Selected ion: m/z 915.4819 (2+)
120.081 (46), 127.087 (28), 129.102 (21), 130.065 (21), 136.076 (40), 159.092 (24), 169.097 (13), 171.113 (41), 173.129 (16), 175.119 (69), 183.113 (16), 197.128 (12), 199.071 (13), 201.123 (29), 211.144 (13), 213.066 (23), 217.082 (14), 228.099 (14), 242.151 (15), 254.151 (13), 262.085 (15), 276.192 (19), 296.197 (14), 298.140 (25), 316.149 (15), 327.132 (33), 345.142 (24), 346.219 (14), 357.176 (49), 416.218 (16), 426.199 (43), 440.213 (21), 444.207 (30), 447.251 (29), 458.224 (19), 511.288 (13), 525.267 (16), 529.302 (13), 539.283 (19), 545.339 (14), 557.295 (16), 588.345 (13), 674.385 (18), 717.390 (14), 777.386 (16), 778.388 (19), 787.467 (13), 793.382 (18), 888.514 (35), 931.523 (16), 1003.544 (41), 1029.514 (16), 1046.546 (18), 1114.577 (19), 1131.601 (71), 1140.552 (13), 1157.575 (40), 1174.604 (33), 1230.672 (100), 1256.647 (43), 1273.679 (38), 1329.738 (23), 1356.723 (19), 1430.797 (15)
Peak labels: 175.119 (y1 +R); 346.219 (y2 +K[+43.0058]); 588.345 (y4 +EL); 717.390 (y5 +E); 931.523 (y7 +TI); 1046.546 (y8 +D); 1174.604 (y9 +Q); 1273.679 (y10 +V); 171.113 (b2 +IG); 242.151 (b3 +A); 357.176 (b4 +D); 458.224 (b5 +T); 557.295 (b6 +V); 1029.514 (y8-NH3); 1157.575 (y9-NH3); 1256.647 (y10-NH3); 440.213 (b5-H2O); 539.283 (b6-H2O); 529.302 (a6); 298.140 (int DTV-H2O); 316.149 (int DTV); 327.132 (int QDT-H2O); 345.142 (int QDT); 444.207 (int VQDT)
Matches:
1. IGADTVVQDTIEELK[+43.0058]R (low, 55%)

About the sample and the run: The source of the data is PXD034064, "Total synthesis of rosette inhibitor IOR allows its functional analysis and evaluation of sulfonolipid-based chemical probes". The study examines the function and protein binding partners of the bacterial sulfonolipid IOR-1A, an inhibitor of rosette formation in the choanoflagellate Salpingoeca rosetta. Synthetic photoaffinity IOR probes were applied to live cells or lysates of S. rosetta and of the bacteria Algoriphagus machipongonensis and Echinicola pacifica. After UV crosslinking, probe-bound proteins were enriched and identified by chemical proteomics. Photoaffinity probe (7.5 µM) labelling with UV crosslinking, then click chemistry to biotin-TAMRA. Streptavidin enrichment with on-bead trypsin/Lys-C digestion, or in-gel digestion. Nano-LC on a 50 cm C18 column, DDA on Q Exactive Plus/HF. Digestion enzyme: trypsin.